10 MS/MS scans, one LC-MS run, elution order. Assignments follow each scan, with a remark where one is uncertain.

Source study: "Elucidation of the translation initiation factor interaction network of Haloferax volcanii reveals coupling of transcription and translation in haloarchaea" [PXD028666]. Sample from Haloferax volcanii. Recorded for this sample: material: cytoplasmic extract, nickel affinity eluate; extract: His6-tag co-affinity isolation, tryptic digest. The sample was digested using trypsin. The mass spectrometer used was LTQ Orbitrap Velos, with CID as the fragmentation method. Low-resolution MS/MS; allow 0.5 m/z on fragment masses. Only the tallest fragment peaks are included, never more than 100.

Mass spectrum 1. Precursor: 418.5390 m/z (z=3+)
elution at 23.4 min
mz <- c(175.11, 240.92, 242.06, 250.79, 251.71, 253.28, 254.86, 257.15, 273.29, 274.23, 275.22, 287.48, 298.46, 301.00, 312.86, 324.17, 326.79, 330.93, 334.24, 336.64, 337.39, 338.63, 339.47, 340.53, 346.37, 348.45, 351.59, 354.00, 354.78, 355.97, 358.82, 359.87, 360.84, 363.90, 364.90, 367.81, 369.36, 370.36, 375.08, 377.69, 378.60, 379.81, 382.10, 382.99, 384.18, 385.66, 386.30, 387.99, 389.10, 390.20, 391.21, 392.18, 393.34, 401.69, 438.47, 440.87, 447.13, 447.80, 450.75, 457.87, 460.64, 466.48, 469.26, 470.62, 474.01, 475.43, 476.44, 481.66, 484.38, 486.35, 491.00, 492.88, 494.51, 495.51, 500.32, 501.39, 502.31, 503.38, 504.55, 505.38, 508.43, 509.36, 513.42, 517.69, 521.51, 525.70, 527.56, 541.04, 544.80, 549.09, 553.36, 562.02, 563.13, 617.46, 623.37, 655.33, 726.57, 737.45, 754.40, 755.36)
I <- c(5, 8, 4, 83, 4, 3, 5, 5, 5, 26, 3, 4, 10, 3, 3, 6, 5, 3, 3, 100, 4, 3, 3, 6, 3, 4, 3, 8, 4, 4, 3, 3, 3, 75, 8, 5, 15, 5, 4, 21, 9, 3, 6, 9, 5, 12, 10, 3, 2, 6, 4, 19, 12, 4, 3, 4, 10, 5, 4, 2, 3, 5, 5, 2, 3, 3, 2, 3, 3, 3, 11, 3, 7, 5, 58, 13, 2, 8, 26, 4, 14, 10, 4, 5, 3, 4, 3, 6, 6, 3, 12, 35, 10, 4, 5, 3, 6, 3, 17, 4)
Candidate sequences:
1. MDDRVHPEVR: 80%
Identified fragments: y1 at 175.11, y4^2 at 250.79, y2 at 274.23, y7^3 at 298.46, y8^3 at 336.64, b6^2 at 377.69, y3-NH3 at 386.30, y7^2 at 447.13, b8^2 at 491.00, y4 at 500.32, y4 isotope at 501.39, y8^2 at 504.55, y9^2 at 562.02, b6 at 754.40, b6 isotope at 755.36

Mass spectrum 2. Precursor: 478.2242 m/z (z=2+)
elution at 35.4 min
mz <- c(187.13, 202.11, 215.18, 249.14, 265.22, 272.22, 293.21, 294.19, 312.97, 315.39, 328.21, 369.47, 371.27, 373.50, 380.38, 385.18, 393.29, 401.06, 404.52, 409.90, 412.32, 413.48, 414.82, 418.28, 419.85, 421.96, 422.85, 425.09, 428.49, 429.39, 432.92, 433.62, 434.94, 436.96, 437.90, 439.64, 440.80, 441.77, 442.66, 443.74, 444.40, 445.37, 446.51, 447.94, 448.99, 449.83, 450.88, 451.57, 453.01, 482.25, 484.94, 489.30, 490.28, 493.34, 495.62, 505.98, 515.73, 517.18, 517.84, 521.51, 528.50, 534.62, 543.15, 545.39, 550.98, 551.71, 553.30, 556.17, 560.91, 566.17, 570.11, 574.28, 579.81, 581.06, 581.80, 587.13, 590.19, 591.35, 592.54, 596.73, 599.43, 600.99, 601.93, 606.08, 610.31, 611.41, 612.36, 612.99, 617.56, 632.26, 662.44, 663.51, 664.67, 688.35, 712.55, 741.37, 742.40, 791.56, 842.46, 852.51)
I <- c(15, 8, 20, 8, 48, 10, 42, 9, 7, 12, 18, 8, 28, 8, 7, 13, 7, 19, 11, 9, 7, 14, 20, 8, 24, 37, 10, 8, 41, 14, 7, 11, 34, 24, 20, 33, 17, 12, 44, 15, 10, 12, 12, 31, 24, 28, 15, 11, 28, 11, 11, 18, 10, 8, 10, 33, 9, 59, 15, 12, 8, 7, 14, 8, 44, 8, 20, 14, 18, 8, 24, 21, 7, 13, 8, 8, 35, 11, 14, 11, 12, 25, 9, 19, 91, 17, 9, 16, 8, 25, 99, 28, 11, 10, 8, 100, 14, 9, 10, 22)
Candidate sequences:
1. ITMGAGMM[Oxidation]K: 85%
2. ITMGAGM[Oxidation]MK: 10%
Localization is not certain.
Residues whose order the peaks leave open: M8-K9
Identified fragments, assuming the first: a2 at 187.13, b2 at 215.18, b3-H2O at 328.21, b4-H2O at 385.18, y8^2 at 421.96, y3 at 425.09, y4 at 482.25, y5 at 553.30, y6 at 610.31, y6 isotope at 611.41, b7 at 662.44, b7 isotope at 663.51, y7 at 741.37, y7 isotope at 742.40, y8 at 842.46

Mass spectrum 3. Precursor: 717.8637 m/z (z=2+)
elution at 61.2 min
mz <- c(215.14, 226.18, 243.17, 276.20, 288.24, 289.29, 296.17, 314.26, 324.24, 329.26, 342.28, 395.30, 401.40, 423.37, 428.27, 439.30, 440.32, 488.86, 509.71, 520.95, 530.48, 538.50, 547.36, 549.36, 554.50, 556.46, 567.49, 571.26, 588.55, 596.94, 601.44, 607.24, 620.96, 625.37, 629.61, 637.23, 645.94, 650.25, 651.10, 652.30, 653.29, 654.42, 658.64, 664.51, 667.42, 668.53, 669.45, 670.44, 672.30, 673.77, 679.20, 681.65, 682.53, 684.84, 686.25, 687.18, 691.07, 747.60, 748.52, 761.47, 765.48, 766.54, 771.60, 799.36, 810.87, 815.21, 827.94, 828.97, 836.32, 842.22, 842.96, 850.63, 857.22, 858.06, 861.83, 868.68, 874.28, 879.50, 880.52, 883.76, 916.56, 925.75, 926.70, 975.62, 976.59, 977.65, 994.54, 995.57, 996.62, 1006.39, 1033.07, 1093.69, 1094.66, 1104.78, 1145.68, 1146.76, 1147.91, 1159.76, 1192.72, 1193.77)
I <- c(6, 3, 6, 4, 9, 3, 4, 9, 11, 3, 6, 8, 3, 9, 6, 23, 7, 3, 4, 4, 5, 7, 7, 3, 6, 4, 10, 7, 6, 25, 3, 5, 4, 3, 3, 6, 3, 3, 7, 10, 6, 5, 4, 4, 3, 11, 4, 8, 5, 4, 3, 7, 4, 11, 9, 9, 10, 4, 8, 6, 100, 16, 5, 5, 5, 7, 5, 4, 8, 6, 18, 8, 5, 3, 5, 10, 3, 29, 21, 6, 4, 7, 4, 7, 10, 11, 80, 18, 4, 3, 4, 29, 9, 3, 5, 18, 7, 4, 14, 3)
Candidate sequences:
1. EIVVDNPTQYTR: 99%
Protein's organism: Haloferax volcanii
Residues whose order the peaks leave open: E1-I2, T11-R12
Identified fragments: b2 at 243.17, y2 at 276.20, a3 at 314.26, b3-H2O at 324.24, b3 at 342.28, b4-H2O at 423.37, y3 at 439.30, y4-H2O at 549.36, b5 at 556.46, y4 at 567.49, y10^2 at 596.94, y5 at 668.53, y5 isotope at 669.45, b6 at 670.44, y6-NH3 at 748.52, y6 at 765.48, y6 isotope at 766.54, b8-H2O at 850.63, b8 at 868.68, y7 at 879.50, y8-H2O at 976.59, y8 at 994.54, y8 isotope at 995.57, b9 at 996.62, y9 at 1093.69, y9 isotope at 1094.66, b10 at 1159.76, y10 at 1192.72, y10 isotope at 1193.77

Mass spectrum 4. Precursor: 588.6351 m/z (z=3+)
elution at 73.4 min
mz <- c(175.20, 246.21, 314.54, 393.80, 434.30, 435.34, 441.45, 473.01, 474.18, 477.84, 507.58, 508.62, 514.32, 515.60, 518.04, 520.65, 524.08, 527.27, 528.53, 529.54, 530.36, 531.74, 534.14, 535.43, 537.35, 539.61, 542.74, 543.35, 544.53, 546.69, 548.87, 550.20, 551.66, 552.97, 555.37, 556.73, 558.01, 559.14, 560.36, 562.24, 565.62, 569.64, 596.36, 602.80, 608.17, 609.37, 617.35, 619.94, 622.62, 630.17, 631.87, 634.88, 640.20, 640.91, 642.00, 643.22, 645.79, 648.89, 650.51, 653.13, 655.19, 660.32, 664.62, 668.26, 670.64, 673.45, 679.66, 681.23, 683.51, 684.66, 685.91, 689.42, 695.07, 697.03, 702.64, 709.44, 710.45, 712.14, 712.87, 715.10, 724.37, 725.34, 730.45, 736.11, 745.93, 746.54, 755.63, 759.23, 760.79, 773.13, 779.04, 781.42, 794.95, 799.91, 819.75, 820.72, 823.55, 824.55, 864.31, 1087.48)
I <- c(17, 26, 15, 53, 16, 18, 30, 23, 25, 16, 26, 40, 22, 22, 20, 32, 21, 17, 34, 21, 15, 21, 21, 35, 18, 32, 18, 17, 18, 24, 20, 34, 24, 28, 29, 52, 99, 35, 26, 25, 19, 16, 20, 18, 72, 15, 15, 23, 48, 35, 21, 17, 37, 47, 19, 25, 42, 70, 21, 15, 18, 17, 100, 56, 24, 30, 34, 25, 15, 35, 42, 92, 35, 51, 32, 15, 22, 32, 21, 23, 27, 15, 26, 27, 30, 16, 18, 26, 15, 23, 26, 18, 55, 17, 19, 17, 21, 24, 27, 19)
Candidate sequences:
1. SDAYLALEDGRVVEAR: 99%
Protein's organism: Haloferax volcanii
Residues whose order the peaks leave open: S1-D2, A6-D9, G10-R11, V13-E14
Identified fragments: y1 at 175.20, y2 at 246.21, y7^2 at 393.80, y4 at 474.18, b5 at 550.20, y5-H2O at 555.37, b11^2 at 596.36, y11^2 at 608.17, b12^2 at 645.79, y12^2 at 664.62, y13^2 at 745.93, y14^2 at 781.42

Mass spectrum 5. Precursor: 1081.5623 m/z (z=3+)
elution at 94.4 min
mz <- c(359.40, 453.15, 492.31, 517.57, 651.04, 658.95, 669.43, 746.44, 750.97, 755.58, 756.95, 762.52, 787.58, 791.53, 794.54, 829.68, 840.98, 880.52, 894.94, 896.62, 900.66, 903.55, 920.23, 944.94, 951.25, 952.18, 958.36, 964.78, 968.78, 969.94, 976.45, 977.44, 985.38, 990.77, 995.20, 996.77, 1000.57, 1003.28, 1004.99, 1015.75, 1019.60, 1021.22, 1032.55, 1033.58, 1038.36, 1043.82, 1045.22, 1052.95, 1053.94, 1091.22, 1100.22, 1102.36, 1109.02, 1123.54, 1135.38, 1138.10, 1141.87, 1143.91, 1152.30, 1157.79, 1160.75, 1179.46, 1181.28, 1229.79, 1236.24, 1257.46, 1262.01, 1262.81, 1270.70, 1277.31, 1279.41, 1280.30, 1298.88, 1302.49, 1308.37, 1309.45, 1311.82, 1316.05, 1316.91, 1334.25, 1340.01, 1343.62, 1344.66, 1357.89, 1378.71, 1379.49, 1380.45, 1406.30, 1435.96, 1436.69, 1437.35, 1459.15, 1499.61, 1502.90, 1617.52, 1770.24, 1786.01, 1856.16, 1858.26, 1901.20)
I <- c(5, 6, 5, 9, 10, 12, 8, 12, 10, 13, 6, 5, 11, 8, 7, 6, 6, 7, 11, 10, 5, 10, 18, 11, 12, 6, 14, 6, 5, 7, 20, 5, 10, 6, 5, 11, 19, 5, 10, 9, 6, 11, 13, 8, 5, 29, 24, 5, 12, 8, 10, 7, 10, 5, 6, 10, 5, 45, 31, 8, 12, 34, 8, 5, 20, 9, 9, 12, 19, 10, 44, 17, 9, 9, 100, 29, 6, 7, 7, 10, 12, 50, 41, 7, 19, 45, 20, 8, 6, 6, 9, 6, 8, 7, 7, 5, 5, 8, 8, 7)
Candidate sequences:
1. SSAAGLAAGSLAAEGKDVVVTAPGERNAAEVFAR: 90%
Protein's organism: Haloferax volcanii
Residues whose order the peaks leave open: S1-A4, G5-L6, A8-G9, S10-L11, A13-E14, G15-D17, V20-T21, P23-E25, R26-A29, V31-R34
Identified fragments: y4 at 492.31, y9^2 at 517.57, y12^2 at 658.95, y7-NH3 at 746.44, y15^2 at 794.54, y30^3 at 976.45, y20^2 at 1043.82, y22^2 at 1143.91, y23^2 at 1179.46, y25^2 at 1279.41, b29^2 at 1311.82, y27-H2O^2 at 1334.25, y27^2 at 1343.62, y28^2 at 1378.71, y17 at 1786.01, b21 at 1856.16

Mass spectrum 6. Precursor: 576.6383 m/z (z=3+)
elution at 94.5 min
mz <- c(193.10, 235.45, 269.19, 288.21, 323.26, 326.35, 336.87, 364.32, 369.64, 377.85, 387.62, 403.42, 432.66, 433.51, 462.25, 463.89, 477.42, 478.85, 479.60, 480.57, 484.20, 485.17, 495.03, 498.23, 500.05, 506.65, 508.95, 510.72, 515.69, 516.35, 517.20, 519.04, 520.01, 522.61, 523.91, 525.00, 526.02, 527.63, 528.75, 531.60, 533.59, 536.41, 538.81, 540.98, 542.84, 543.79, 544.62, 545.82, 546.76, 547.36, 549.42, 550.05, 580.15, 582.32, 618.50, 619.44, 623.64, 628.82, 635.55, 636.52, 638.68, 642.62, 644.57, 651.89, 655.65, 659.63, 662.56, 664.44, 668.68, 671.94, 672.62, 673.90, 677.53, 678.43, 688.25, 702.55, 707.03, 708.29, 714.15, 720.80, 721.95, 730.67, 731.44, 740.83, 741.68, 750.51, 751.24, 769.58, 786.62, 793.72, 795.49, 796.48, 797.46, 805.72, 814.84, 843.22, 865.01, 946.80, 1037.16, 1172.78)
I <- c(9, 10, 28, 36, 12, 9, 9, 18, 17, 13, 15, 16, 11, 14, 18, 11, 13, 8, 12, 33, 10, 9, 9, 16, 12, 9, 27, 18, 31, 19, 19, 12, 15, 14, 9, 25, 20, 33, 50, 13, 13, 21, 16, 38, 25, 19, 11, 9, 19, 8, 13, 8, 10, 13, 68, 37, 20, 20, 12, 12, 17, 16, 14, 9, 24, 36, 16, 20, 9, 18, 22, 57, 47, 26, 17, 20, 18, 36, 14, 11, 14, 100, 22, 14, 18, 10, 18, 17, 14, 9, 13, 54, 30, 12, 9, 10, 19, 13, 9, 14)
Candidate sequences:
1. HMLAAMNPGKIFEIR: 99%
Protein's organism: Haloferax volcanii
Residues whose order the peaks leave open: H1-M2, A5-N7, P8-G9, I11-E13, I14-R15
Identified fragments: b2 at 269.19, y2 at 288.21, b9^2 at 462.25, y8^2 at 480.57, y11^2 at 638.68, y12^2 at 673.90, y5 at 677.53, y5 isotope at 678.43, y13^2 at 730.67, b7 at 769.58, y6 at 805.72

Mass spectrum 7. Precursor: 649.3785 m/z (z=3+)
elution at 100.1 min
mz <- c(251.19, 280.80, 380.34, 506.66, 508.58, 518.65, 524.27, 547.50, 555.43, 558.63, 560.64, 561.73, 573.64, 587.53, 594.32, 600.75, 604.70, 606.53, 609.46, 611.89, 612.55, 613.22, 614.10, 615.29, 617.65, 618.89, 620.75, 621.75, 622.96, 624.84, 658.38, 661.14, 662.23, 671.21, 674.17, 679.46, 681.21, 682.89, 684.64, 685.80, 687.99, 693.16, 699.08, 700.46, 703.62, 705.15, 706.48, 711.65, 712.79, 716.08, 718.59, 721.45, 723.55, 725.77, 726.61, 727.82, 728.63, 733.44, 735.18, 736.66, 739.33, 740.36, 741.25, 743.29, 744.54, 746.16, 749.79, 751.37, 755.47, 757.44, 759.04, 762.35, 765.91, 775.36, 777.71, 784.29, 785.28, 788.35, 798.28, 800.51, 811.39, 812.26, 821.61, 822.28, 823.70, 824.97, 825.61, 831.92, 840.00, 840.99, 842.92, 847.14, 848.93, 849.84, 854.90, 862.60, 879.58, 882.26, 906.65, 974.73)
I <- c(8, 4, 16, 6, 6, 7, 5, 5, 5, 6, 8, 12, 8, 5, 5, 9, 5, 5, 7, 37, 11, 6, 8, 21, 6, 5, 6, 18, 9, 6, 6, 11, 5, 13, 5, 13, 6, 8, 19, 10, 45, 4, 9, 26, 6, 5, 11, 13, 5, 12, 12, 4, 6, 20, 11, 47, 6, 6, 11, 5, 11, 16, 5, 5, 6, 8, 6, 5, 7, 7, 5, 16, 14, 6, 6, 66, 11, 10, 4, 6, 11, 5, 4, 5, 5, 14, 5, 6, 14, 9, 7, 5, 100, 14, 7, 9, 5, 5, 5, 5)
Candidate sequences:
1. LHELGVPVTLIVDSAARR: 25%
Identified fragments: b2 at 251.19, b3 at 380.34, y11^2 at 600.75, y17^3 at 611.89, y13^2 at 699.08, y14^2 at 727.82, y15^2 at 784.29, y16^2 at 848.93

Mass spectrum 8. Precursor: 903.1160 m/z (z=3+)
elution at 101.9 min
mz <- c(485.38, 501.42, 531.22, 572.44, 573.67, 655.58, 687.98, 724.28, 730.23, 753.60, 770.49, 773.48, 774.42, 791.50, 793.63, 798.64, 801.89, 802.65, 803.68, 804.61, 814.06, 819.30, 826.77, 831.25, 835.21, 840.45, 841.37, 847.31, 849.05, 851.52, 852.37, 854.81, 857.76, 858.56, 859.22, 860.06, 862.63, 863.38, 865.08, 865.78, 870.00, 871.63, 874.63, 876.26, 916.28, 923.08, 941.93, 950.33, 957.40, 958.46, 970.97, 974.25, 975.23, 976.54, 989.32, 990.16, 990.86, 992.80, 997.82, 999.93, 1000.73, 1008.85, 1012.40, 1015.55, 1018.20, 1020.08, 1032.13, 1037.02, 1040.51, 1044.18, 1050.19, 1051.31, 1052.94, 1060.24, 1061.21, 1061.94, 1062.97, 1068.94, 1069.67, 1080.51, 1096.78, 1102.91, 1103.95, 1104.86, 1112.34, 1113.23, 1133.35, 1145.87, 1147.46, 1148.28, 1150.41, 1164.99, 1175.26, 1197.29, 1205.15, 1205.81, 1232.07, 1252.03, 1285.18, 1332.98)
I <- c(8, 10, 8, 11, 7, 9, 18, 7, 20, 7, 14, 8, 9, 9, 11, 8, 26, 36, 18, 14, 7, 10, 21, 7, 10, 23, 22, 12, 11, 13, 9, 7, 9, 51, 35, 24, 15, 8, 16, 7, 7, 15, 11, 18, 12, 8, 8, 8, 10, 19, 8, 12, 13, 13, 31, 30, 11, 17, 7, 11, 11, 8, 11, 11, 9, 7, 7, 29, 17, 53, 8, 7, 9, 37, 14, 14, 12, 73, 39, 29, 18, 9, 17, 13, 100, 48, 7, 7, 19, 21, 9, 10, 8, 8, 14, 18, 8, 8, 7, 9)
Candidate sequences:
1. GLENASGTFDIGGDLTVHRLGFGAM[Oxidation]R: 90%
Residues whose order the peaks leave open: G1-A5, G7-T8, G13-L15, T16-R19, L20-R26
Identified fragments: b5 at 485.38, b15^2 at 724.28, b8 at 730.23, y14^2 at 773.48, y15^2 at 801.89, y16^2 at 858.56, y17^2 at 916.28, b19^2 at 970.97, y18^2 at 989.32, y20^2 at 1068.94, y21^2 at 1112.34

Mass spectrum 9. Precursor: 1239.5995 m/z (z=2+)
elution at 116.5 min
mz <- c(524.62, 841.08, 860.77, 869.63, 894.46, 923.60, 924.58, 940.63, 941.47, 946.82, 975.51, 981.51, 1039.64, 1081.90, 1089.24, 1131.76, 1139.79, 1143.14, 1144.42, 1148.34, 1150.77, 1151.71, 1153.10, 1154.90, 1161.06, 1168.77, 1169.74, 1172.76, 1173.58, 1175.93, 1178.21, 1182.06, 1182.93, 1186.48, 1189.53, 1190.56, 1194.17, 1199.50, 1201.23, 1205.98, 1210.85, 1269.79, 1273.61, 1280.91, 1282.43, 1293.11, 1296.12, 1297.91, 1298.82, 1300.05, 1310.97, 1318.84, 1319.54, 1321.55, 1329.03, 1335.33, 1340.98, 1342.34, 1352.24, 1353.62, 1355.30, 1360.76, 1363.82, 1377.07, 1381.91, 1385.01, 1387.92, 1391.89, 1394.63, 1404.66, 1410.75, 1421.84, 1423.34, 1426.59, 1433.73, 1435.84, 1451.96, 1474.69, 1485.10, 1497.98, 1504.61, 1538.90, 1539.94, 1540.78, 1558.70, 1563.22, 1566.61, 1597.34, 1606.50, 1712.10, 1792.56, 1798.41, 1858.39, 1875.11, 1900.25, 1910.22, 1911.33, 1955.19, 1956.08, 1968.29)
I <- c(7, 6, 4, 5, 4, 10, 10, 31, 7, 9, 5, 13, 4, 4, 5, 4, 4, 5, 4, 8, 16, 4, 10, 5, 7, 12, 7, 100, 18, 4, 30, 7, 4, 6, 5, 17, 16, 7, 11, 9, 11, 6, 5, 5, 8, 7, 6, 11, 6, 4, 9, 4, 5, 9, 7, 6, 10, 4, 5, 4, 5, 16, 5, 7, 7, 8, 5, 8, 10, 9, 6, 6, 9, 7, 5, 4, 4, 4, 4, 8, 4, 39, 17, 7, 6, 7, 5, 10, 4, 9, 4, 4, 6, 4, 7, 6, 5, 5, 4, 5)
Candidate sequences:
1. RLLGEAQGDVEEAESLGAEFMAR: 90%
Protein's organism: Haloferax volcanii
Residues whose order the peaks leave open: R1-D9, A13-E14, L16-E19, F20-R23
Identified fragments: y8 at 894.46, b9-NH3 at 923.60, b9 at 940.63, b9 isotope at 941.47, y18-H2O^2 at 946.82, y9 at 981.51, b10 at 1039.64, b11-H2O at 1150.77, b11 at 1168.77, b11 isotope at 1169.74, a12 at 1269.79, b12-NH3 at 1280.91, b12 at 1297.91, b12 isotope at 1298.82, y12 at 1310.97, y13-H2O at 1421.84, b14 at 1497.98, y14 at 1538.90, y14 isotope at 1539.94, b19 at 1955.19, b19 isotope at 1956.08

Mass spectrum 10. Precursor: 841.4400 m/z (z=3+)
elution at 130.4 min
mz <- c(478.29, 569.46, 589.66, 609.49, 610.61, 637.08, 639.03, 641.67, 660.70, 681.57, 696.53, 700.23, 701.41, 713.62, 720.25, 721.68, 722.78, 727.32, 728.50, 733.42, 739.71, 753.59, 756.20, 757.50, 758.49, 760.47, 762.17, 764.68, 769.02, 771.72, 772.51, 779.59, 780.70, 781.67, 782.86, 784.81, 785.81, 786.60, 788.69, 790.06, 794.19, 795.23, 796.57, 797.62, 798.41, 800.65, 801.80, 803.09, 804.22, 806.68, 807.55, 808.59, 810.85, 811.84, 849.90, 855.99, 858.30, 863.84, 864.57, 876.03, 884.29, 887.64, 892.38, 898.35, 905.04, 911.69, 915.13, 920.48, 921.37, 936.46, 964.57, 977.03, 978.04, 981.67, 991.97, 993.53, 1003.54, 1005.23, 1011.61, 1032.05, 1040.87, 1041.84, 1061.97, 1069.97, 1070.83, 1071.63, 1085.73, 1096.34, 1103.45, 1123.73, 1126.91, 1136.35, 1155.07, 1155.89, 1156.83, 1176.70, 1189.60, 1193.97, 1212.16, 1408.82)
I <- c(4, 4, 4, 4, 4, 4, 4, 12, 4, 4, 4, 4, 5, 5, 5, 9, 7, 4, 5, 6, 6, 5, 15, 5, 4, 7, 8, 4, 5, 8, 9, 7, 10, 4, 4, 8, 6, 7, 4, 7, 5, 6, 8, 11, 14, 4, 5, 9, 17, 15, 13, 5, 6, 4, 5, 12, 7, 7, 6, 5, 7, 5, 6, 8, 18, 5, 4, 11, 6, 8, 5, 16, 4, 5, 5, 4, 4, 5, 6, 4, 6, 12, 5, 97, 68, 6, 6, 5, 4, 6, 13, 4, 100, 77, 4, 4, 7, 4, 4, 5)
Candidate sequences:
1. TLGIGELIIAVNKMDVVDYSEDK: 99%
Residues whose order the peaks leave open: T1-L2, G3-I4, G5-I8, I9-A10, V11-D15, D18-Y19, S20-K23
Identified fragments: y4 at 478.29, y6 at 756.20, y13^2 at 771.72, b15^2 at 784.81, b8 at 797.62, y8-H2O at 936.46, b10 at 981.67, y19^2 at 1069.97, y21^2 at 1155.07